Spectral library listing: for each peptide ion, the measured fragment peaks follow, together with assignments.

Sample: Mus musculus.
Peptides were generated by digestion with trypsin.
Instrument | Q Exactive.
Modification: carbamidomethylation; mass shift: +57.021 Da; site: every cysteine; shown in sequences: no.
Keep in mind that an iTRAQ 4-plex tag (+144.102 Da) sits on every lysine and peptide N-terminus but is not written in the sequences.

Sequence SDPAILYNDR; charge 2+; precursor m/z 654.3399
110.0710	14	?
120.0810	11	?
136.0760	20	imm Y
145.1080	24	cleaved tag
158.0920	10	y1-NH3+
163.1190	21	?
169.0970	10	PA internal
175.1190	71	y1+
204.1450	9	a1+
226.1190	6	?
232.1410	15	b1+
274.1870	16	?
275.1810	9	?
282.1810	11	PAI internal
290.1460	9	y2+
291.2140	33	?
319.6810	9	?
347.1680	50	b2+
387.1620	8	y3-NH3+
420.2580	6	?
426.2170	9	?
432.2210	10	?
507.2470	17	?
515.2580	17	b4+
545.3060	6	?
567.2510	6	y4+
619.2810	7	?
622.2750	8	?
628.3390	14	b5+
680.3360	9	y5+
735.3630	12	?
793.4220	10	y6+
834.4290	8	?
851.4280	11	?
864.4570	12	y7+
961.5100	100	y8+
1027.5229	9	?
1076.5410	7	y9+
1163.5690	26	?
1164.5730	29	?
Confidence in the match: 0.99

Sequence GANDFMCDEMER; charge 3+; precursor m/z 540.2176
104.0530	10	imm M
110.0710	51	?
120.0810	35	imm F
133.0430	8	imm C(cam)
136.0760	20	?
145.1090	23	cleaved tag
158.0920	8	y1-NH3+
175.1190	53	y1+
230.1980	6	?
258.1930	13	?
291.2150	15	?
305.1610	9	?
366.1770	6	?
371.2770	13	?
383.6950	6	?
384.1870	8	?
387.2110	14	b3+
401.2140	100	?
404.2990	9	?
405.1070	7	CDE internal
435.2020	10	y3+
471.3050	8	?
502.2380	85	b4+
506.3460	7	?
516.2410	10	?
534.3420	13	?
564.2450	18	y4+
621.3120	9	a5+
629.3260	18	?
649.3070	22	b5+
663.3840	17	?
679.2720	15	y5+
732.4060	8	?
766.3850	7	?
821.4340	15	?
833.4520	7	?
839.3030	27	y6+
934.5300	9	?
936.5720	7	?
970.3430	7	y7+
Confidence in the match: 0.99

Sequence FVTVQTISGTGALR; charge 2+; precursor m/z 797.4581
110.0710	53	?
120.0810	51	imm F
136.0760	30	?
145.1080	98	cleaved tag
158.0920	18	y1-NH3+
175.1190	93	y1+
233.1280	14	?
264.1830	35	a1+
271.1760	15	y2-NH3+
291.2150	38	?
292.1770	94	b1+
363.2500	13	a2+
387.1640	13	?
391.2450	41	b2+
448.2670	25	?
469.2390	13	?
473.2810	16	?
474.2830	100	b3-H2O+
489.1660	31	?
492.2930	47	b3+
544.3560	18	?
573.3510	19	b4-H2O+
574.3250	16	y6+
590.3250	12	?
606.2850	15	?
661.3630	40	y7+
693.2830	14	?
774.4460	29	y8+
802.4580	15	b6-H2O+
875.4940	57	y9+
985.5420	17	y10-H2O+
986.5320	27	y10-NH3+
1003.5530	82	y10+
1102.6210	61	y11+
1159.6410	15	?
1203.6670	98	y12+
1248.6620	13	?
1302.7371	46	y13+
1363.7760	14	?
1449.8070	68	?
Confidence in the match: 0.99

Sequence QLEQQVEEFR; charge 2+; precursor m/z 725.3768
120.0810	6	imm F
145.1080	13	cleaved tag
158.0920	3	y1-NH3+
175.1190	15	y1+
190.0530	3	?
245.1730	3	a1+
258.1930	3	?
259.1400	5	?
273.1230	7	?
273.1680	10	b1+
274.1520	5	?
291.2150	15	?
322.1870	11	y2+
330.1770	8	?
337.1210	3	?
386.2080	4	?
420.2570	3	?
438.2840	4	?
451.2300	4	y3+
470.2730	3	?
491.2950	6	?
515.2950	5	b3+
559.3210	5	?
591.2870	6	?
592.3420	6	?
634.3440	3	?
643.3550	5	b4+
661.3670	100	?
707.3900	8	?
716.8630	3	precursor-NH3++
771.4130	4	b5+
778.4240	6	?
918.4320	3	y7-NH3+
935.4590	5	y7+
1064.5000	6	y8+
1105.5649	4	?
1177.5830	8	y9+
1287.6320	3	?
1288.6240	5	?
1305.6460	9	?
Confidence in the match: 0.99

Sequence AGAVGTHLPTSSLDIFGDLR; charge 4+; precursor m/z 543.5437
110.0710	17	imm H
120.0810	100	imm F
136.0760	23	?
145.1080	19	cleaved tag
175.1190	27	y1+
199.1080	9	PT internal
201.1230	18	SL internal
244.1770	8	?
258.1930	9	?
288.2030	97	y2+
291.2150	22	?
294.1810	20	?
355.1610	8	?
355.7080	8	?
369.7040	34	b7++
388.2680	10	?
426.2460	22	b8++
430.2410	10	?
443.2740	27	b4+
460.2510	36	y4+
525.2970	8	b10++
556.3580	63	?
559.8070	8	b11-H2O++
583.3330	10	b6-H2O+
594.3190	18	?
601.2830	22	PTSSLD internal
601.3430	17	b6+
603.3240	18	b12-H2O++
607.3200	69	y5+
645.3720	13	?
710.4070	12	a7+
720.4010	18	y6+
726.3850	26	b14++
728.4490	15	?
738.4020	39	b7+
766.4940	10	?
827.4240	9	?
835.4300	14	y7+
849.5350	21	?
851.4870	32	b8+
Confidence in the match: 0.99